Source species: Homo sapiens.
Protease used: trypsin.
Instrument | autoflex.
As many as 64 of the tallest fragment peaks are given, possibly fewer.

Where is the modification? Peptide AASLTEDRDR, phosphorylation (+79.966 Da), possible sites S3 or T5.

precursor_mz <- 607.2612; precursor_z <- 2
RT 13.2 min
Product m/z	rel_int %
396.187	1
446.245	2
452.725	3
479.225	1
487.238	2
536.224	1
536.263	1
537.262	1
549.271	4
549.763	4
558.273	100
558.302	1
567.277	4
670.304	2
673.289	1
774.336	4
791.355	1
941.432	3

The modification is placed on S3, which gives AAS(+79.97)LTEDRDR. y6++ at 396.187, y7++ at 452.725 and y6 at 791.355 will fit S3 but will not fit T5.

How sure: secure
Peak labels:
| m/z | ion |
|---|---|
| 446.245 | y3 |
| 791.355 | y6 |
| 396.187 | y6++ |
| 452.725 | y7++ |
| 536.224 | y8++ |
| 673.289 | y5-NH3 |
| 774.336 | y6-NH3 |
| 487.238 | y8-H3PO4++ |
| 670.304 | b7-H3PO4 |
| 941.432 | b9-H3PO4 |
| 558.273 | precursor-H3PO4++ |